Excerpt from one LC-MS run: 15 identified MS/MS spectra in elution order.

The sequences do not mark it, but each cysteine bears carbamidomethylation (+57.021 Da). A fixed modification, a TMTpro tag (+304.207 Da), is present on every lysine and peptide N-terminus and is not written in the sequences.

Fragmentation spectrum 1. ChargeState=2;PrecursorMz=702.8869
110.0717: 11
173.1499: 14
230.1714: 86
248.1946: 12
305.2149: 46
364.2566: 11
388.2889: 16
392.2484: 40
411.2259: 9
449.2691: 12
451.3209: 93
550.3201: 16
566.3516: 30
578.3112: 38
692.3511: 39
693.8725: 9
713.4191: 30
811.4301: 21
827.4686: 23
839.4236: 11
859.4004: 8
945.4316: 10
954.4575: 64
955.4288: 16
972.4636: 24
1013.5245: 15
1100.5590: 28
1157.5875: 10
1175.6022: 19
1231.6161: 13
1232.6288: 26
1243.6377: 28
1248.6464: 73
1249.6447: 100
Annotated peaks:
451.3209 y(1)
566.3516 y(2)
713.4191 y(3)
827.4686 y(4)
1013.5245 y(6)
392.2484 b(1)
449.2691 b(2)
578.3112 b(3)
692.3511 b(4)
839.4236 b(5)
954.4575 b(6)
364.2566 a(1)
550.3201 a(3)
811.4301 a(5)
693.8725 precursor-H2O++
305.2149 cleaved tag
ID: SGENFDK
Confidence: confident
Could also be: none found
Formula: C49[13C]14H99N11[15N]4O20
Theoretical neutral mass: 1403.7542 Da
Cleavages seen: 6 of 6
Stretches of unproven order: none

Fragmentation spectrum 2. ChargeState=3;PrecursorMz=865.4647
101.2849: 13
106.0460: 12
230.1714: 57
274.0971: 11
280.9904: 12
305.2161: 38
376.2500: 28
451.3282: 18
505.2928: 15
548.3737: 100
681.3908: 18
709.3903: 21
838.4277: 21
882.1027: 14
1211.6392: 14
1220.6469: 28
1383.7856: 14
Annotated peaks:
451.3282 y(1)
548.3737 y(2)
376.2500 b(1)
505.2928 b(2)
709.3903 b(4)
838.4277 b(5)
681.3908 a(4)
305.2161 cleaved tag
ID: AEGFESESEDGATKPK
Confidence: probable
Could also be: none found
Formula: C94[13C]21H183N21[15N]6O39
Theoretical neutral mass: 2593.3693 Da
Cleavages seen: 6 of 15
Stretches of unproven order: G3-F4, S6-K14

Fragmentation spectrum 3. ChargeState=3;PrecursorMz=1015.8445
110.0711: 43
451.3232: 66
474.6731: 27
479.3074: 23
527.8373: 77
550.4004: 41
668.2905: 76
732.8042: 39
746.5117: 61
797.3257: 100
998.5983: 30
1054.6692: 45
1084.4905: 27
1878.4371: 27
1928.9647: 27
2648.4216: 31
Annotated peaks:
451.3232 y(1)
746.5117 y(4)
479.3074 y(6)++
1054.6692 y(7)
527.8373 y(7)++
668.2905 b(9)++
732.8042 b(10)++
797.3257 b(11)++
1084.4905 b(17)-H2O++
110.0711 H immonium
ID: SNSQCDSHDEEISPTPPNPVVK
Confidence: probable
Could also be: none found
Formula: C116[13C]14H207N31[15N]4O46S
Theoretical neutral mass: 3044.5006 Da
Cleavages seen: 7 of 21
Stretches of unproven order: S1-D9, I12-T15, P17-N18, P19-V21

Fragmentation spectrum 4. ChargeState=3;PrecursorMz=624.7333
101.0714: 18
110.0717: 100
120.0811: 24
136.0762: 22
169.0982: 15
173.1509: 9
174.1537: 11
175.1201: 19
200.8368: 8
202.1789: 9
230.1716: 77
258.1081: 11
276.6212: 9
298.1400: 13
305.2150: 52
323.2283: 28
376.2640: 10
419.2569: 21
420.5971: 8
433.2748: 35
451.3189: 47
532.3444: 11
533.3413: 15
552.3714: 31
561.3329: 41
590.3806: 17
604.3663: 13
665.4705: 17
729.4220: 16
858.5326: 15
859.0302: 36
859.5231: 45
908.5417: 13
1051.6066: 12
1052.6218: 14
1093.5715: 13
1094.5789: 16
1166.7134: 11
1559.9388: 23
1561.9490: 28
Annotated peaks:
451.3189 y(1)
552.3714 y(2)
908.5417 y(5)
419.2569 b(1)
532.3444 b(2)
604.3663 b(5)++
305.2150 cleaved tag
ID: NLKNEITK
Confidence: probable
Could also be: none found
Formula: C65[13C]21H149N15[15N]6O23
Theoretical neutral mass: 1871.1662 Da
Cleavages seen: 6 of 7
Stretches of unproven order: N4-E5

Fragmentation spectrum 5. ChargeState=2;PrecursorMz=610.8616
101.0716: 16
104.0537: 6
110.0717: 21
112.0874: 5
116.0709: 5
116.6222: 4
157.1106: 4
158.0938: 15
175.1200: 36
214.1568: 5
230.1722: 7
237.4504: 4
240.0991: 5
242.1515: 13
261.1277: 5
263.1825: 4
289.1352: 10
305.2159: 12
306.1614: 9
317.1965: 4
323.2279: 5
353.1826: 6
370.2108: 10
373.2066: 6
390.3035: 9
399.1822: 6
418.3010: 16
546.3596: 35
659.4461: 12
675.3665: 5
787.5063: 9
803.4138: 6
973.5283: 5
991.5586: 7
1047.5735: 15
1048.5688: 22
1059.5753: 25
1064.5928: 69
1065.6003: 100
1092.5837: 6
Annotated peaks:
175.1200 y(1)
306.1614 y(2)
675.3665 y(5)
418.3010 b(1)
546.3596 b(2)
659.4461 b(3)
787.5063 b(4)
157.1106 y(1)-H2O
158.0938 y(1)-NH3
289.1352 y(2)-NH3
390.3035 a(1)
370.2108 int(QLQ)
101.0716 Q immonium
104.0537 M immonium
112.0874 R-NH3 immonium
305.2159 cleaved tag
ID: LQLQQMR
Confidence: confident
Could also be: none found
Formula: C46[13C]7H94N14[15N]2O14S
Theoretical neutral mass: 1219.7032 Da
Cleavages seen: 6 of 6
Stretches of unproven order: none

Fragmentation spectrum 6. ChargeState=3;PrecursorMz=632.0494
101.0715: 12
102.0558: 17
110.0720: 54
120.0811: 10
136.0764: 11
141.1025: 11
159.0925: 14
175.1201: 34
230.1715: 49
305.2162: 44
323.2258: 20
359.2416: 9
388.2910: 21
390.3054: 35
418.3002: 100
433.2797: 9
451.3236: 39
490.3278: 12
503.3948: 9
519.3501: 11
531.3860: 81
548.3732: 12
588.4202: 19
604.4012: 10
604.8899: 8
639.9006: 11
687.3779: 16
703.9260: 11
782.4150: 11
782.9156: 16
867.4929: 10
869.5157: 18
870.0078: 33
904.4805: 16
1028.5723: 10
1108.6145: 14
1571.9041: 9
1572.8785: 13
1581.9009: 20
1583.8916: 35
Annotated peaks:
175.1201 y(1)
359.2416 y(3)
687.3779 y(6)
1028.5723 y(9)
490.3278 b(3)++
639.9006 b(6)++
703.9260 b(7)++
101.0715 Q immonium
102.0558 E immonium
305.2162 cleaved tag
ID: KELVEAQELAR
Confidence: probable
Could also be: none found
Formula: C71[13C]14H146N18[15N]4O25
Theoretical neutral mass: 1893.1181 Da
Cleavages seen: 7 of 10
Stretches of unproven order: K1-E2, V4-E5, L9-A10

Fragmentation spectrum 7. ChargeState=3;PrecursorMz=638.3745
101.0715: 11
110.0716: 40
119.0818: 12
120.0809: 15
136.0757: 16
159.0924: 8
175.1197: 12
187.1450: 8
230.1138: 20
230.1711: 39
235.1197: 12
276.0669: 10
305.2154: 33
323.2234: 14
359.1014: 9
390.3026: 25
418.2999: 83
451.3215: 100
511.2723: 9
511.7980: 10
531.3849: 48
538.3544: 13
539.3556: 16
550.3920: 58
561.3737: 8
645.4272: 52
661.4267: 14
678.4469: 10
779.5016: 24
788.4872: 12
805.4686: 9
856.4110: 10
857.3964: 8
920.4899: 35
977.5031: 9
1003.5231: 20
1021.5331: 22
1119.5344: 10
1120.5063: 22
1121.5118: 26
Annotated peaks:
451.3215 y(1)
550.3920 y(2)
678.4469 y(3)
779.5016 y(4)
418.2999 b(1)
531.3849 b(2)
645.4272 b(3)
805.4686 b(4)
920.4899 b(5)
1021.5331 b(6)
661.4267 y(3)-NH3
1003.5231 b(6)-H2O
390.3026 a(1)
230.1138 int(TQ)
276.0669 int(CD)
101.0715 Q immonium
305.2154 cleaved tag
ID: ILNCDTITQVK
Confidence: confident
Could also be: none found
Formula: C71[13C]14H147N17[15N]4O25S
Theoretical neutral mass: 1912.0949 Da
Cleavages seen: 10 of 10
Stretches of unproven order: none

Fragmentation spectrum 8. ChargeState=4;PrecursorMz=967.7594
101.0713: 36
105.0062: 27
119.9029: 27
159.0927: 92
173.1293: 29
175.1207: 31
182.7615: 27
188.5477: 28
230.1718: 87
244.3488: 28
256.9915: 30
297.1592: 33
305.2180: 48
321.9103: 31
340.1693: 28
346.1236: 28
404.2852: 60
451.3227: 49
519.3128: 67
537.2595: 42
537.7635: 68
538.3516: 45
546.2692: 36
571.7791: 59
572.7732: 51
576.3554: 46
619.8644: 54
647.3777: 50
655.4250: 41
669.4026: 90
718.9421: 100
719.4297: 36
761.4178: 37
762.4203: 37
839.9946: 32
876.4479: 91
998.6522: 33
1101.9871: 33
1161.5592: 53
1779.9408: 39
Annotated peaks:
451.3227 y(1)
998.6522 y(3)
404.2852 b(1)
519.3128 b(2)
647.3777 b(3)
761.4178 b(4)
876.4479 b(5)
1161.5592 b(8)-NH3
297.1592 int(PAQ)
101.0713 Q immonium
159.0927 W immonium
305.2180 cleaved tag
ID: VDQNDNTSLQWSNPAQQTLYFDDKK
Confidence: probable
Could also be: none found
Formula: C152[13C]21H266N38[15N]6O55
Theoretical neutral mass: 3866.9897 Da
Cleavages seen: 7 of 24
Stretches of unproven order: N6-D22, D23-K24

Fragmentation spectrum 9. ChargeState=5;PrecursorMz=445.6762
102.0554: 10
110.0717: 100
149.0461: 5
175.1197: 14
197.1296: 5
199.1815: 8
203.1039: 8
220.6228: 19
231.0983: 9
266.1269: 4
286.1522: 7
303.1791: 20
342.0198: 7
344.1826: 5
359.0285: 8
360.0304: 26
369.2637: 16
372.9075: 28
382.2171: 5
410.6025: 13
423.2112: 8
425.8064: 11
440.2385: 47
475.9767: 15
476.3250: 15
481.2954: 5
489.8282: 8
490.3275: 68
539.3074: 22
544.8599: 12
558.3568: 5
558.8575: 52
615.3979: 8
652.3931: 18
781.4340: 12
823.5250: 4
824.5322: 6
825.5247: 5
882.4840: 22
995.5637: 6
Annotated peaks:
175.1197 y(1)
303.1791 y(2)
440.2385 y(3)
220.6228 y(3)++
539.3074 y(4)
652.3931 y(5)
781.4340 y(6)
882.4840 y(7)
995.5637 y(8)
369.2637 b(1)++
425.8064 b(2)++
490.3275 b(3)++
558.8575 b(4)++
372.9075 b(4)+++
615.3979 b(5)++
410.6025 b(5)+++
286.1522 y(2)-NH3
423.2112 y(3)-NH3
382.2171 y(6)-H2O++
203.1039 int(TE-CO)
231.0983 int(TE)
266.1269 int(HQ)
344.1826 int(ITE)
102.0554 E immonium
110.0717 H immonium
ID: KLEHLITELVHQR
Confidence: confident
Could also be: none found
Formula: C88[13C]14H172N24[15N]4O26
Theoretical neutral mass: 2223.3349 Da
Cleavages seen: 12 of 12
Stretches of unproven order: none

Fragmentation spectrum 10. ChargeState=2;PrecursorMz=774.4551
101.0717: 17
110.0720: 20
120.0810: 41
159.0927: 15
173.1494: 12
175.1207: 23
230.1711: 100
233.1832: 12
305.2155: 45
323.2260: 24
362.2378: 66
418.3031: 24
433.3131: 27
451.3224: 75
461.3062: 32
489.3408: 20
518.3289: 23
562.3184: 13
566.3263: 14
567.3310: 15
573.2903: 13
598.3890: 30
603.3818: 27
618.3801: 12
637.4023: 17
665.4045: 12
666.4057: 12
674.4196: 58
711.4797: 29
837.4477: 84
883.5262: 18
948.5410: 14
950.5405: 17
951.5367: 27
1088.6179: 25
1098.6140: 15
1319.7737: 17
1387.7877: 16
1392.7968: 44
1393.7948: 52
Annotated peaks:
451.3224 y(1)
598.3890 y(2)
711.4797 y(3)
883.5262 y(5)
362.2378 b(1)
461.3062 b(2)
518.3289 b(3)
665.4045 b(4)
837.4477 b(6)
950.5405 b(7)
433.3131 a(2)
637.4023 a(4)
120.0810 F immonium
305.2155 cleaved tag
ID: GVGFGDIFK
Confidence: probable
Could also be: none found
Formula: C61[13C]14H116N12[15N]4O18
Theoretical neutral mass: 1546.9005 Da
Cleavages seen: 7 of 8
Stretches of unproven order: G5-D6

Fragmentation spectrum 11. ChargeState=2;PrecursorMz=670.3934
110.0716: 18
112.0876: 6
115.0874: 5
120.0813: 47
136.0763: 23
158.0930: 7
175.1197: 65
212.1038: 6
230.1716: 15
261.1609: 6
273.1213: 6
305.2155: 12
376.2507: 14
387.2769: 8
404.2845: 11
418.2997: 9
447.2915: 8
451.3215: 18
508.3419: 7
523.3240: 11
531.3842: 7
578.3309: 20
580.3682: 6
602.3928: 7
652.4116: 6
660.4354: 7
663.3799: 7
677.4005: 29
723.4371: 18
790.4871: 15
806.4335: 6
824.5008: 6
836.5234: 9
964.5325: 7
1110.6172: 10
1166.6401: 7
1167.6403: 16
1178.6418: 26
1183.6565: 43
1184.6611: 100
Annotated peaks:
175.1197 y(1)
663.3799 y(5)
964.5325 y(8)
376.2507 b(1)
447.2915 b(2)
578.3309 b(3)
677.4005 b(4)
790.4871 b(5)
158.0930 y(1)-NH3
273.1213 y(2)-NH3
112.0876 R-NH3 immonium
120.0813 F immonium
305.2155 cleaved tag
ID: AAMVLFLDR
Confidence: confident
Could also be: none found
Formula: C55[13C]7H103N13[15N]2O15S
Theoretical neutral mass: 1338.7654 Da
Cleavages seen: 6 of 8
Stretches of unproven order: F6-D8

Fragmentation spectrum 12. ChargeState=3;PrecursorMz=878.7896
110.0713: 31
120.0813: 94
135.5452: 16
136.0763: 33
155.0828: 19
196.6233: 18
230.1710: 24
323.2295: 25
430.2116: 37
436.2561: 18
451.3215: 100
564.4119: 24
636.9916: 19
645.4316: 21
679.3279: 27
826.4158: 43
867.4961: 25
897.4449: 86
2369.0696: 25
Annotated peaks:
451.3215 y(1)
564.4119 y(2)
867.4961 y(5)
436.2561 b(1)
679.3279 b(3)
826.4158 b(4)
897.4449 b(5)
155.0828 int(PG)
430.2116 int(NFAP)
120.0813 F immonium
ID: MENFAPGFQVGDGIGMDLK
Confidence: probable
Could also be: none found
Formula: C105[13C]14H186N24[15N]4O34S2
Theoretical neutral mass: 2633.3479 Da
Cleavages seen: 7 of 18
Stretches of unproven order: E2-N3, P6-I14, G15-D17

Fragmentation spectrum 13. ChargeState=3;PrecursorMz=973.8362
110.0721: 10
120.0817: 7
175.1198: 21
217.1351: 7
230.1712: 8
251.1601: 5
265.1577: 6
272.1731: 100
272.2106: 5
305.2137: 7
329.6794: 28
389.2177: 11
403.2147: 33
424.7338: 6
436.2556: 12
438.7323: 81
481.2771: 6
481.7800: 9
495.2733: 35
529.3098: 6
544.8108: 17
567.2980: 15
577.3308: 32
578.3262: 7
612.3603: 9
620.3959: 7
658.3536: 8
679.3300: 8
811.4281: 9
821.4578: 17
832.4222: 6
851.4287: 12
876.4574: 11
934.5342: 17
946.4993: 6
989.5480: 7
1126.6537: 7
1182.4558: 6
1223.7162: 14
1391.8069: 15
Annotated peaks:
175.1198 y(1)
272.1731 y(2)
832.4222 y(8)
529.3098 b(2)
265.1577 b(2)++
658.3536 b(3)
329.6794 b(3)++
403.2147 b(4)++
876.4574 b(5)
438.7323 b(5)++
989.5480 b(6)
495.2733 b(6)++
544.8108 b(7)++
110.0721 H immonium
120.0817 F immonium
305.2137 cleaved tag
ID: SHEFALVVVNDDSAWLSGLTSDPR
Confidence: probable
Could also be: none found
Formula: C123[13C]7H200N32[15N]2O42
Theoretical neutral mass: 2918.4735 Da
Cleavages seen: 9 of 23
Stretches of unproven order: S1-H2, V8-L16, S17-D22

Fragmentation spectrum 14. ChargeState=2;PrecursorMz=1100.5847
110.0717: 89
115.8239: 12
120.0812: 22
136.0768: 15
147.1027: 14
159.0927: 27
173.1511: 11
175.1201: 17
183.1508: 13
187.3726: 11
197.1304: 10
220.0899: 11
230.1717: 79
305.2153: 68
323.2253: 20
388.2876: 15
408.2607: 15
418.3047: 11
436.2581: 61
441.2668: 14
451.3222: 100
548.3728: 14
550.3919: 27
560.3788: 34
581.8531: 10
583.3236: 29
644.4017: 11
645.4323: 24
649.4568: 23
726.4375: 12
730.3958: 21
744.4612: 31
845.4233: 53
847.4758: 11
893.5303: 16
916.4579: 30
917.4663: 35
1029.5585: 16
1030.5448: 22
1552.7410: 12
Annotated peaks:
451.3222 y(1)
550.3919 y(2)
649.4568 y(3)
893.5303 y(5)
436.2581 b(1)
583.3236 b(2)
730.3958 b(3)
845.4233 b(4)
916.4579 b(5)
408.2607 a(1)
120.0812 F immonium
136.0768 Y immonium
305.2153 cleaved tag
917.4663 b(5) 13C
ID: MFFDALYDEDVVK
Confidence: confident
Could also be: none found
Formula: C90[13C]14H156N16[15N]4O29S
Theoretical neutral mass: 2199.1419 Da
Cleavages seen: 9 of 12
Stretches of unproven order: L6-D8, E9-D10

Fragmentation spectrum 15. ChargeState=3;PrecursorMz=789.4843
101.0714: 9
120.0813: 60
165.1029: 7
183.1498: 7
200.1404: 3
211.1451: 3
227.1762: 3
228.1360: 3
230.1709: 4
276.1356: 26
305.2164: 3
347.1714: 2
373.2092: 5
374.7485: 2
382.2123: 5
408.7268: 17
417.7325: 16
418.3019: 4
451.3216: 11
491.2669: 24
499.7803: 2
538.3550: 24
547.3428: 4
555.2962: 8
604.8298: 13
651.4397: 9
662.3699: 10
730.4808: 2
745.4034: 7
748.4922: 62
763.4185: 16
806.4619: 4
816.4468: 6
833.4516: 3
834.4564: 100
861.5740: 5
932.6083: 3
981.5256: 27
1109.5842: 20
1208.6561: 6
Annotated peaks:
451.3216 y(1)
538.3550 y(2)
651.4397 y(3)
748.4922 y(4)
374.7485 y(4)++
861.5740 y(5)
932.6083 y(6)
418.3019 b(1)
547.3428 b(2)
662.3699 b(3)
763.4185 b(4)
834.4564 b(5)
981.5256 b(6)
1109.5842 b(7)
1208.6561 b(8)
730.4808 y(4)-H2O
745.4034 b(4)-H2O
816.4468 b(5)-H2O
806.4619 a(5)
183.1498 int(LP-CO)
200.1404 int(QV-CO)
211.1451 int(LP)
227.1762 int(LL)
228.1360 int(QV)
276.1356 int(FQ)
347.1714 int(AFQ)
101.0714 Q immonium
120.0813 F immonium
305.2164 cleaved tag
ID: LEDTAFQVLLALPLSK
Confidence: confident
Could also be: none found
Formula: C98[13C]14H186N20[15N]4O30
Theoretical neutral mass: 2365.4118 Da
Cleavages seen: 14 of 15
Stretches of unproven order: none

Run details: Source organism: Mus musculus. Recorded for this sample: material: medial prefrontal cortex. Digestion enzyme: trypsin. Spectra were acquired on Orbitrap Fusion Lumos.